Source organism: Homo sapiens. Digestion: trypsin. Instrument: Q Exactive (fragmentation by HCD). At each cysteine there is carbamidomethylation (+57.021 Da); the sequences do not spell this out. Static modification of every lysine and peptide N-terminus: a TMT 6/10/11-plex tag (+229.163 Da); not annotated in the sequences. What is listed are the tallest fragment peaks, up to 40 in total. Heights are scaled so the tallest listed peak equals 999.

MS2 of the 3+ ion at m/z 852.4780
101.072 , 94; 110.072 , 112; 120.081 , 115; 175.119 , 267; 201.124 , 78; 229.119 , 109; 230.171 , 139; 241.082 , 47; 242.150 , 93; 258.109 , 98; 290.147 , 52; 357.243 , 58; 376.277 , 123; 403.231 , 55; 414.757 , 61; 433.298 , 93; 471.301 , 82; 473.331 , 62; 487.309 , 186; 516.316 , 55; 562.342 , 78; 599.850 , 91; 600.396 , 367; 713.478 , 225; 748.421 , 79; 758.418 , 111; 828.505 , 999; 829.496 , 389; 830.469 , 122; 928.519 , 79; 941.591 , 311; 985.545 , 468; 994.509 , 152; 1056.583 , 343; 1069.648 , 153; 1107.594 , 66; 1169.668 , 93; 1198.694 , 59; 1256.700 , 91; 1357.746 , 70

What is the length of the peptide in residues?
A total of 22 residues.

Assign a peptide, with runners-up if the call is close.
* GTVLLDLQETSLAGVANQLLDR | 99%

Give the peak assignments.
mz,ion
101.072,immonium Q
175.119,y1
201.124,TV internal
229.119,LD internal
230.171,intact tag
242.150,LQ internal
258.109,QE internal
290.147,y2
403.231,y3
487.309,b3
516.316,y4
600.396,b4
713.478,b5
758.418,y6
828.505,b6
928.519,y8
941.591,b7
985.545,y9
1056.583,y10
1069.648,b8
1169.668,y11
1198.694,b9
1256.700,y12
1357.746,y13

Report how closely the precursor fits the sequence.
Against the calculated m/z of 852.4796, the error is -1.9 ppm.

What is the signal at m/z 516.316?
The ion at m/z 516.316 is y4, corresponding to the last 4 residues (LLDR), charge 1+.

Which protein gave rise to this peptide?
Band 3 anion transport protein (SLC4A1, P02730), residues 117 to 138.

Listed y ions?
y1, y2, y3, y4, y6, y8, y9, y10, y11, y12 and y13.